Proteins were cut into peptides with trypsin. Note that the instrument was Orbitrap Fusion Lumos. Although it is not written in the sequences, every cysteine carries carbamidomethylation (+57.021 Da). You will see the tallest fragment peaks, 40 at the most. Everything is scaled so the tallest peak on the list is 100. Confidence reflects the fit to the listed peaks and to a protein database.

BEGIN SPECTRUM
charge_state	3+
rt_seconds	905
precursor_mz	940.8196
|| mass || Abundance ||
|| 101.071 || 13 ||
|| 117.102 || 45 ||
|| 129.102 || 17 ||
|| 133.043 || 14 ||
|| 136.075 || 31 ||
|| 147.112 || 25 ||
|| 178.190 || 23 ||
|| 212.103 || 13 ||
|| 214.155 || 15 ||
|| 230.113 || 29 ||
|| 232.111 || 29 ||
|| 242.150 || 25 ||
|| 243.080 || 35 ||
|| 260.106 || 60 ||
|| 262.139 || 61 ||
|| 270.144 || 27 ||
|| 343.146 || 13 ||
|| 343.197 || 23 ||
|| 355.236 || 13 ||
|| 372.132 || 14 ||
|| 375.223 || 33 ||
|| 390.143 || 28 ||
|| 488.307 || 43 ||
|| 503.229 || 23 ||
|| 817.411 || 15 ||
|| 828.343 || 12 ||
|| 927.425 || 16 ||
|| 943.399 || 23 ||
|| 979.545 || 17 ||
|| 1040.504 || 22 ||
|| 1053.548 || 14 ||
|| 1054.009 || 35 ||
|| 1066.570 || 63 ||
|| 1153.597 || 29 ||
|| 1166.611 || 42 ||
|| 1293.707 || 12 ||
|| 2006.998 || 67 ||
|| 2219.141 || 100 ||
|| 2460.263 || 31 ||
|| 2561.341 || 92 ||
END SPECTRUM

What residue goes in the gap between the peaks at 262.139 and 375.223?
Gap 113.084: leucine or isoleucine (L/I), residue mass 113.084.

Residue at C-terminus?
It is lysine (K).

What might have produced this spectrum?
{"VCTQLLVSRPDEENISSYLQLIDK": "99%"}

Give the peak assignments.
147.112 is y1, 262.139 is y2, 375.223 is y3, 488.307 is y4, 979.545 is y8, 1066.570 is y9, 1293.707 is y11, 2006.998 is y17, 2219.141 is y19, 1166.611 is y20++, 2561.341 is y22, 260.106 is b2, 129.102 is y1-H2O, 343.146 is b3-H2O, 232.111 is a2, 212.103 is int TQ-H2O, 214.155 is int QL-CO, 230.113 is int TQ, 242.150 is int QL, 343.197 is int TQL, 355.236 is int QLL, 372.132 is int CTQ-H2O, 390.143 is int CTQ, 503.229 is int CTQL, 101.071 is immonium Q, 133.043 is immonium C(cam), 136.075 is immonium Y

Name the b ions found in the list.
b2.